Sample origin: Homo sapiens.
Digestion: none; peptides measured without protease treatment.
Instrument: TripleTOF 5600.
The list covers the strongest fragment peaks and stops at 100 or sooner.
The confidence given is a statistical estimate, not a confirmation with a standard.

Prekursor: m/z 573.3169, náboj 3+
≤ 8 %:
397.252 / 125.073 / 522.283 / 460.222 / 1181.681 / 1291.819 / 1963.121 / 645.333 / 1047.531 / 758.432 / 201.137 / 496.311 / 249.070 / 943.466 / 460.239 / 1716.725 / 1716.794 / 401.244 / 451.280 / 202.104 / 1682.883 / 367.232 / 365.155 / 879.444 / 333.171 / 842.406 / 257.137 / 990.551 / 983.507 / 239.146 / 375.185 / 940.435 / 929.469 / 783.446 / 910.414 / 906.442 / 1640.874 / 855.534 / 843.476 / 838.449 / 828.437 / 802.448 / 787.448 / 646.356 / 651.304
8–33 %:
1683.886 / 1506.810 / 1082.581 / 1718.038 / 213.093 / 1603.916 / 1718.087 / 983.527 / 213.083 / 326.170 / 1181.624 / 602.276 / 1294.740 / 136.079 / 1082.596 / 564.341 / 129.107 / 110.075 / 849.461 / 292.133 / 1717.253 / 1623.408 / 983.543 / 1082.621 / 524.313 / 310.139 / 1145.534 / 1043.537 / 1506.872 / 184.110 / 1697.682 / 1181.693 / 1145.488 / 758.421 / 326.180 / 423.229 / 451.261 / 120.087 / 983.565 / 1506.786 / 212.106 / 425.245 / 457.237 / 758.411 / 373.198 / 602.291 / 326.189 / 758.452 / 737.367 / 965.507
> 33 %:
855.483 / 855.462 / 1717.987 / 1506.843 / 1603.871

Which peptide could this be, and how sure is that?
{"NPPDIVVQPGHIRLY": "99%"}

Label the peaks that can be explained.
* 184.110 = a2
* 212.106 = b2
* 292.133 = b3-NH3
* 310.139 = int PPD
* 326.170 = int PDI
* 451.261 = y3
* 564.341 = y4
* 758.432 = y6
* 802.448 = y14 2+
* 838.449 = y7-NH3
* 855.483 = y7
* 983.543 = y8
* 1082.621 = y9
* 1181.681 = y10
* 1294.740 = y11
* 1506.843 = y13
* 1603.916 = y14

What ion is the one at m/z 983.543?
The peak at m/z 983.543 comes from y8, that is, the last 8 residues (QPGHIRLY), charge 1+.